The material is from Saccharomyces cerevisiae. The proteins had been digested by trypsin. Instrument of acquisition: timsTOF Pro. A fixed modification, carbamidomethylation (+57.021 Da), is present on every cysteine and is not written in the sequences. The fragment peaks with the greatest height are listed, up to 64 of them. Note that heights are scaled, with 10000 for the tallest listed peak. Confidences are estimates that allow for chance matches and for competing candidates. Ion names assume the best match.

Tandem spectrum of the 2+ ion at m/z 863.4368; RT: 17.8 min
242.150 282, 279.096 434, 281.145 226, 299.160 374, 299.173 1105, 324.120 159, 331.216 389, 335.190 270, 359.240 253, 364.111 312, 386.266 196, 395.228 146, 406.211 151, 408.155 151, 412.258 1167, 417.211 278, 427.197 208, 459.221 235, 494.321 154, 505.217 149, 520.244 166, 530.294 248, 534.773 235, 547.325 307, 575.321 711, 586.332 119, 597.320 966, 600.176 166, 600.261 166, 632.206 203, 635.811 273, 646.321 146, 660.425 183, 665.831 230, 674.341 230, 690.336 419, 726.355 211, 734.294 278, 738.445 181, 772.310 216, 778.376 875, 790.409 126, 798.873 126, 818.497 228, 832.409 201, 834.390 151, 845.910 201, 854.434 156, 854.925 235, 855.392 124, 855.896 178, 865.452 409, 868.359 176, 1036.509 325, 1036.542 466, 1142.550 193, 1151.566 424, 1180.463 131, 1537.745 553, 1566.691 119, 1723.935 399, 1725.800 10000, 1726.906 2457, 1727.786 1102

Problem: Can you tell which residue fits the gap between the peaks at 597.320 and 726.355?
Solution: A gap of 129.035 fits glutamate (E), residue mass 129.043.

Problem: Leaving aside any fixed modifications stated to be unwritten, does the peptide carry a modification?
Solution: Modifications to report: none.

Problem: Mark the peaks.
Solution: 335.19: y3+, 597.32: y5+, 726.36: y6+, 1036.54: y9+, 1151.57: y10+, 778.38: y13++, 299.17: b3+, 412.26: b4+, 575.32: b5+, 690.34: b6+, 1537.75: y13-H2O+, 395.23: b4-NH3+, 547.33: a5+, 854.43: prec-H2O++, 854.93: prec-NH3++

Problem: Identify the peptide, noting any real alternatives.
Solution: {"AVQLYDPVNEYVSTK": "99%"}

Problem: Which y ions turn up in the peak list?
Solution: y3, y5, y6, y9, y10 and y13.